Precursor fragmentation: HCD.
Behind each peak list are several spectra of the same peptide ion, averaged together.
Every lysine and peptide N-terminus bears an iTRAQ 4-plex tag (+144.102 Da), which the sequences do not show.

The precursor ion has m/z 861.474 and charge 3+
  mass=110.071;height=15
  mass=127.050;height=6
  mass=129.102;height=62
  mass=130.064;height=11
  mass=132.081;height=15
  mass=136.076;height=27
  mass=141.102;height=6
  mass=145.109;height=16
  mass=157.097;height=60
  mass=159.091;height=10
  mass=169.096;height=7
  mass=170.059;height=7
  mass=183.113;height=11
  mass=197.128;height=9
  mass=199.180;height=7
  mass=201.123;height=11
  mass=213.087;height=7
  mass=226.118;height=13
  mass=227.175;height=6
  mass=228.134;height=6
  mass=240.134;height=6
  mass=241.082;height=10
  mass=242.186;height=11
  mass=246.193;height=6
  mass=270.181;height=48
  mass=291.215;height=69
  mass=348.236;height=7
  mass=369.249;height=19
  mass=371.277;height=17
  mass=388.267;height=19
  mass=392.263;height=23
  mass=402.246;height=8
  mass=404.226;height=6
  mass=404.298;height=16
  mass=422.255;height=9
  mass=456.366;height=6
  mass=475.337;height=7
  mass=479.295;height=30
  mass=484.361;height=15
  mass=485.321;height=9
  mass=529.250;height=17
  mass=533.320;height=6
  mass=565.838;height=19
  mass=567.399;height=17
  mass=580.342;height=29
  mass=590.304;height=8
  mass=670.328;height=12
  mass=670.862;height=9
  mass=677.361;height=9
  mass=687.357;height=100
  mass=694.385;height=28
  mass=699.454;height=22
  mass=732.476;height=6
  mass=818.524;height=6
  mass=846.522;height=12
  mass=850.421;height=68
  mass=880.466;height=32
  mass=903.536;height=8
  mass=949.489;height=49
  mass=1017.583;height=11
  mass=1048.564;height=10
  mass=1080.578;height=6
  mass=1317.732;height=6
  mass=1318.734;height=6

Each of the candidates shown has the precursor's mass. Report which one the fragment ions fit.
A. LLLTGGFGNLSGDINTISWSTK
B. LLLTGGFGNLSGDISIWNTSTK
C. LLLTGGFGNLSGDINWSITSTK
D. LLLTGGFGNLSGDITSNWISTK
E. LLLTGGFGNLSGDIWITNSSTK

Answer: B, LLLTGGFGNLSGDISIWNTSTK. Looking at matched b and y ions, we get 10 for A, 13 for B, 11 for C, 10 for D and 10 for E.

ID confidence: 0.99
Peak annotations: y1 (291.215) | y2 (392.263) | y3 (479.295) | y4 (580.342) | y5 (694.385) | y6 (880.466) | y8 (1080.578) | b2 (371.277) | b3 (484.361) | b6 (699.454) | b7 (846.522) | b8 (903.536) | b9 (1017.583) | y5-NH3 (677.361) | b4-H2O (567.399) | a3 (456.366) | a7 (818.524) | W immonium (159.091) | cleaved tag (145.109)